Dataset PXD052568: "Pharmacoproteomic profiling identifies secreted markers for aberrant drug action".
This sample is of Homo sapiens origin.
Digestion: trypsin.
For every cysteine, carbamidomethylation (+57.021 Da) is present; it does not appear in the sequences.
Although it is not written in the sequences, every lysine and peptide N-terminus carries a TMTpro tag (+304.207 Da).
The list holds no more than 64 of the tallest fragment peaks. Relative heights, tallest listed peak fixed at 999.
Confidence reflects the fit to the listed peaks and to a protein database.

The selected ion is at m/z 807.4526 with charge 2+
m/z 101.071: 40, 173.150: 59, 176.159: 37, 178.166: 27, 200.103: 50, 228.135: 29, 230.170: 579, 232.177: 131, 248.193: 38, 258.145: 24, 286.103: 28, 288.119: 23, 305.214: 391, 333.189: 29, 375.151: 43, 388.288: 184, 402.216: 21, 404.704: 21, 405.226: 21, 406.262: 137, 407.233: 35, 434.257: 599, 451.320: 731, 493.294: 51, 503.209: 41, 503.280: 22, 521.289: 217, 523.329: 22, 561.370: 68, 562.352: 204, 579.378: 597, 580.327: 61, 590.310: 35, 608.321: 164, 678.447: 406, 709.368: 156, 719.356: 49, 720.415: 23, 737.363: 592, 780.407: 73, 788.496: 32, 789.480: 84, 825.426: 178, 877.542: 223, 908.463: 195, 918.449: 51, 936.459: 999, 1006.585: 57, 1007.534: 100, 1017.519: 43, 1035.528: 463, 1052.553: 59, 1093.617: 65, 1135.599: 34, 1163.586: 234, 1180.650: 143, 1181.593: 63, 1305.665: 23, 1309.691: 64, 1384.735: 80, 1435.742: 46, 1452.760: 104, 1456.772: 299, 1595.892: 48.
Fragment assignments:
m/z 451.320: y1
m/z 579.378: y2
m/z 678.447: y3
m/z 877.542: y5
m/z 1006.585: y6
m/z 1093.617: y7
m/z 1180.650: y8
m/z 434.257: b1
m/z 521.289: b2
m/z 608.321: b3
m/z 737.363: b4
m/z 936.459: b6
m/z 1035.528: b7
m/z 1163.586: b8
m/z 561.370: y2-H2O
m/z 562.352: y2-NH3
m/z 788.496: y4-H2O
m/z 789.480: y4-NH3
m/z 503.280: b2-H2O
m/z 590.310: b3-H2O
m/z 719.356: b4-H2O
m/z 918.449: b6-H2O
m/z 1017.519: b7-H2O
m/z 406.262: a1
m/z 493.294: a2
m/z 580.327: a3
m/z 709.368: a4
m/z 908.463: a6
m/z 1007.534: a7
m/z 200.103: int(AQ)
m/z 228.135: int(QV)
m/z 288.119: int(SEA)
m/z 375.151: int(SSEA)
m/z 101.071: Q immonium
m/z 305.214: intact tag
Best match: ESSEAQVQK
How sure: very high
Modified residues: only the fixed ones
Molecular formula: C56[13C]14H118N14[15N]4O24
Calculated monoisotopic mass: 1612.8917 Da
Cleavages seen: 7 of 8
From protein: Protein PRRC2C (PRRC2C, Q9Y520)
Residues: 865-873
Order not shown by the fragments: A5-Q6